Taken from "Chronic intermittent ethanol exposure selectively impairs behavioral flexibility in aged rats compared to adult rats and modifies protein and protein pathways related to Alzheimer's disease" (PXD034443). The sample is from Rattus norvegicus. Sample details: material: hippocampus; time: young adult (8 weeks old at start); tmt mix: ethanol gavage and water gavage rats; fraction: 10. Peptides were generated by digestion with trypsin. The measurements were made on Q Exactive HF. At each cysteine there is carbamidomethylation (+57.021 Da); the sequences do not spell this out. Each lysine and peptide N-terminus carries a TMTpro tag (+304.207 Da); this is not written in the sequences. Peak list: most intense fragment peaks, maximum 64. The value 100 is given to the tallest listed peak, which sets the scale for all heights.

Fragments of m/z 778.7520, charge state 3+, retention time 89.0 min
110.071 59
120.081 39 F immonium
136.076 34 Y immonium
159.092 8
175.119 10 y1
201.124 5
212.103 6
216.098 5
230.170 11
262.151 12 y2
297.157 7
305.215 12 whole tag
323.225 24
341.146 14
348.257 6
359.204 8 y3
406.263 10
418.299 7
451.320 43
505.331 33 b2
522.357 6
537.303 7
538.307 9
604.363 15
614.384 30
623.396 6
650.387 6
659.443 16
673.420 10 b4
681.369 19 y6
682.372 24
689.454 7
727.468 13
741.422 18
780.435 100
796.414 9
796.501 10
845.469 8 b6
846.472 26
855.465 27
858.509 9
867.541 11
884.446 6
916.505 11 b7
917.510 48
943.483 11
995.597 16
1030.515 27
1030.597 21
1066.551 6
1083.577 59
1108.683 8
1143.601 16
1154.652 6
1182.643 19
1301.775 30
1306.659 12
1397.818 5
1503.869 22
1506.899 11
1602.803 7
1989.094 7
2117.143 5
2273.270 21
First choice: SLPAGDALYLSFNPPQPSR, 90%
Modified residues: only the fixed ones; Calculated mass: 2333.2340 Da; Precursor mass error: +0.1 ppm; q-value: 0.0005; Protein match: Rho guanine nucleotide exchange factor 2 (Arhgef2, Q5FVC2); Residues: 885-903; Neutral mass: 2333.234 Da; Residues whose order the peaks leave open: S1-L2, P3-A4, G5-D6, L8-N13, P14-Q16